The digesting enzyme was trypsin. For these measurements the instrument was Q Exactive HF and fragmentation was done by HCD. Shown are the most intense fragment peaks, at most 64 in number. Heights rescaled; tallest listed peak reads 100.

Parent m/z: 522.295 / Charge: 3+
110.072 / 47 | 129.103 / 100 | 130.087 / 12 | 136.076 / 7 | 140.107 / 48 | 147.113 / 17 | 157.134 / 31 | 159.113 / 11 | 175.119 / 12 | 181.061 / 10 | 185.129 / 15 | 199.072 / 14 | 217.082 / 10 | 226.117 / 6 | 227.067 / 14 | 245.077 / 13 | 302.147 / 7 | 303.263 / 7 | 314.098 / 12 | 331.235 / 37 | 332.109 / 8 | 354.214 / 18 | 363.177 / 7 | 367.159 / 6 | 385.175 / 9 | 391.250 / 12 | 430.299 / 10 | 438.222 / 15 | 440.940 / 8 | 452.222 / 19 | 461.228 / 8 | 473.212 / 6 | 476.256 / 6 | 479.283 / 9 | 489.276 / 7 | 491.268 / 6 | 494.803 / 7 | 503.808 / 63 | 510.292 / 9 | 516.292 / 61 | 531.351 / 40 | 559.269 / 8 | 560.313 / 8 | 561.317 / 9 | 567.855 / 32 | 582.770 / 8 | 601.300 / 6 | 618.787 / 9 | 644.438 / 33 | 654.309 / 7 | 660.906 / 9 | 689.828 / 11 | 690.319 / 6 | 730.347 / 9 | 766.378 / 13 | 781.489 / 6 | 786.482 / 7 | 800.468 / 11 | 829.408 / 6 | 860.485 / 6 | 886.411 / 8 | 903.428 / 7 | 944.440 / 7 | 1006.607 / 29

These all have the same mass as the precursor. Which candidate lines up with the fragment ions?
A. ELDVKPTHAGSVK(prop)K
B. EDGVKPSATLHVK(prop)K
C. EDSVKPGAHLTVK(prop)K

Best fit: C
Matched ions (b and y): 3 for A, 7 for B and 15 for C.

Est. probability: 90%
Ions assigned:
  147.113 y1 +K
  331.235 y2 +K(prop)
  430.299 y3 +V
  531.351 y4 +T
  644.438 y5 +L
  781.489 y6 +H
  391.250 y6++
  1006.607 y9 +PGA
  503.808 y9++
  567.855 y10++ +K
  660.906 y12++ +SV
  440.940 y12+++
  479.283 y13+++ +D
  245.077 b2 +ED
  332.109 b3 +S
  559.269 b5 +VK
  461.228 b9++
  129.103 y1-H2O
  130.087 y1-NH3
  494.803 y9-H2O++
  227.067 b2-H2O
  314.098 b3-H2O
  766.378 b8-H2O
  903.428 b9-H2O
  452.222 b9-H2O++
  217.082 a2
  516.292 precursor-H2O+++
  226.117 internal-PGA
  354.214 internal-KPGA
  363.177 internal-PGAH
  110.072 imm. H